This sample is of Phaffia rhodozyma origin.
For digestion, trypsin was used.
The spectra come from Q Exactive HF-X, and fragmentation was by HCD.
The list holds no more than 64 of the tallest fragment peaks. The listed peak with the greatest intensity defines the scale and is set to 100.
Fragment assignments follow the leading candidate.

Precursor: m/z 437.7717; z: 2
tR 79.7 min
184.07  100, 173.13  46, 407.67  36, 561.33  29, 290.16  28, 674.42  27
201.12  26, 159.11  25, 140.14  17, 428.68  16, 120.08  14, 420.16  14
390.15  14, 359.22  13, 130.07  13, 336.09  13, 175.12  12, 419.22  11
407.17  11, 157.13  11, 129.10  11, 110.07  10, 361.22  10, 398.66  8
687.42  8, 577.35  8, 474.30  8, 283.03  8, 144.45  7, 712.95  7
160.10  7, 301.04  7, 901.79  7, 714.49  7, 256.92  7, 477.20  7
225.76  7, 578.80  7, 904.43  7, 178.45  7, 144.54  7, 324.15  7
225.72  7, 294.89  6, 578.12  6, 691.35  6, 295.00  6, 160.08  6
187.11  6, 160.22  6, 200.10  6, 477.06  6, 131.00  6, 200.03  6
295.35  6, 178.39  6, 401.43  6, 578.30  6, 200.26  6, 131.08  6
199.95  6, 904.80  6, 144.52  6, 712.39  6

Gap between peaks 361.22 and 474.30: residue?
Gap: 113.08 | Match: leucine or isoleucine (L/I) | Residue mass: 113.08

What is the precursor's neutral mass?
873.529 Da, which is the difference m/z − 1.00728 multiplied by 2.

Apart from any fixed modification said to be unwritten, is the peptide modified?
No, none to report.

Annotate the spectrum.
y1 175.12
y3 361.22
y4 474.30
y5 561.33
y6 674.42
b2 201.12
a2 173.13

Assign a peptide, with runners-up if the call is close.
1. SLLSLVSR 0.99

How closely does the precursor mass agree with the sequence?
The theoretical m/z is 437.7715, which gives an error of +0.5 ppm.

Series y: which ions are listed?
y1, y3, y4, y5 and y6.

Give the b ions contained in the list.
b2.